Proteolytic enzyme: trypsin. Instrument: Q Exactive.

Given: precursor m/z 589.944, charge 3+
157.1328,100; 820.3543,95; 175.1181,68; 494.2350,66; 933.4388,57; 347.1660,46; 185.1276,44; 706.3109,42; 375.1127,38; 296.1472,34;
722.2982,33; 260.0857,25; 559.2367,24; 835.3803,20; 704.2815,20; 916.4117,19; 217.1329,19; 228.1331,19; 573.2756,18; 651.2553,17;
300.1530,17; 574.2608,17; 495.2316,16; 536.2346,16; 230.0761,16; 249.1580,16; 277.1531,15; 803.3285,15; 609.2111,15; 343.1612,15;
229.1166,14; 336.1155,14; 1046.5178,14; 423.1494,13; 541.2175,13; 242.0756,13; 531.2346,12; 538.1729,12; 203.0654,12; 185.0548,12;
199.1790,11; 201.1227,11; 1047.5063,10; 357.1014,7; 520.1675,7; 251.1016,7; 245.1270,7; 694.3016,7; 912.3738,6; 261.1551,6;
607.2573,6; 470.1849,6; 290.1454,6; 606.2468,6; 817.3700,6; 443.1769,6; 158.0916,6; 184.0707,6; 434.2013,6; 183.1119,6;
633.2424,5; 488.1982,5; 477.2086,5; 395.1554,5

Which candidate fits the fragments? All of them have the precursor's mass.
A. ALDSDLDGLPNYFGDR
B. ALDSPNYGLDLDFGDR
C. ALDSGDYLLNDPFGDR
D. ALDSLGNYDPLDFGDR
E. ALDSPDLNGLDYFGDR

Choose C, ALDSGDYLLNDPFGDR.

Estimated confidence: 0.99
Matched peaks: a2 at 157.1328, y1-NH3 at 158.0916, y1 at 175.1181, internal-DS-H2O at 185.0548, b2 at 185.1276, internal-LD-CO at 201.1227, internal-DS at 203.0654, internal-PF-CO at 217.1329, internal-LN at 228.1331, internal-LD at 229.1166, internal-ND at 230.0761, internal-DSG-H2O at 242.0756, internal-PF at 245.1270, internal-YL-CO at 249.1580, internal-DSG at 260.0857, internal-YL at 277.1531, y2 at 290.1454, y5(2+) at 296.1472, b3 at 300.1530, internal-GDY at 336.1155, internal-LND at 343.1612, y3 at 347.1660, internal-DSGD at 375.1127, internal-SGDY at 423.1494, y4-NH3 at 477.2086, y4 at 494.2350, a6 at 531.2346, b6-H2O at 541.2175, b6 at 559.2367, y5-H2O at 573.2756, y5-NH3 at 574.2608, a7 at 694.3016, b7-H2O at 704.2815, y6 at 706.3109, b7 at 722.2982, y7-NH3 at 803.3285, b8-H2O at 817.3700, y7 at 820.3543, b8 at 835.3803, y8-NH3 at 916.4117, y8 at 933.4388, y9 at 1046.5178